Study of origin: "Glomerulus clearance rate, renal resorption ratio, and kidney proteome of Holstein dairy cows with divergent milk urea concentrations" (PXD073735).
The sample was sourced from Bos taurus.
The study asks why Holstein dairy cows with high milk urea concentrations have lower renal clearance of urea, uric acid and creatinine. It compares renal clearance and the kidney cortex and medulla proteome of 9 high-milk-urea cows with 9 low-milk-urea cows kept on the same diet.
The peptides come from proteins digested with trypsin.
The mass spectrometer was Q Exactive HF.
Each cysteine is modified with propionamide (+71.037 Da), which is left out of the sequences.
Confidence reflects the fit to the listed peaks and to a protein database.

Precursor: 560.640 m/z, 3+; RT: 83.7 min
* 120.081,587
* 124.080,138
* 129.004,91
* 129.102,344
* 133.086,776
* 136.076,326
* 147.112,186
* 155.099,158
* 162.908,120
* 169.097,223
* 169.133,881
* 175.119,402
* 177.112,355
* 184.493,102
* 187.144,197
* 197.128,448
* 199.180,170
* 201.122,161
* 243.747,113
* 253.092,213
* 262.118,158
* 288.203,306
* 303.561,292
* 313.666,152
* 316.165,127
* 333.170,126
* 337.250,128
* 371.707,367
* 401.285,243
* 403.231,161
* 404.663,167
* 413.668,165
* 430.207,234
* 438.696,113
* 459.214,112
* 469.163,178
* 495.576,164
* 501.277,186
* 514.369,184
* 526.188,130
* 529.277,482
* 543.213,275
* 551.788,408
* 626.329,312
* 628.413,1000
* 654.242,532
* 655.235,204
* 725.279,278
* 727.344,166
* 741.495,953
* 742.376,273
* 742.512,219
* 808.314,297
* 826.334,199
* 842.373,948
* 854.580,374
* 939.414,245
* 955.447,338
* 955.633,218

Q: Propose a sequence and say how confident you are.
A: HDTDGQATLLNLLLR, 0.99

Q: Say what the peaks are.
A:
| m/z | ion |
|---|---|
| 175.119 | y1 |
| 288.203 | y2 |
| 401.285 | y3 |
| 514.369 | y4 |
| 628.413 | y5 |
| 741.495 | y6 |
| 854.580 | y7 |
| 955.633 | y8 |
| 253.092 | b2 |
| 469.163 | b4 |
| 526.188 | b5 |
| 654.242 | b6 |
| 725.279 | b7 |
| 826.334 | b8 |
| 413.668 | b8 2+ |
| 939.414 | b9 |
| 808.314 | b8-H2O |
| 404.663 | b8-H2O 2+ |

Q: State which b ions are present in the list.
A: b2, b4, b5, b6, b7, b8 and b9.

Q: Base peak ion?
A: The peak at m/z 628.413 is assigned to y5, which represents the last 5 residues (NLLLR), charge 1+.

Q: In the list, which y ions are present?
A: y1, y2, y3, y4, y5, y6, y7 and y8.

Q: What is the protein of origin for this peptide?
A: 26S proteasome non-ATPase regulatory subunit 3 (PSMD3, Q2KJ46), residues 242 to 256 (other genes whose proteins hold it: 1).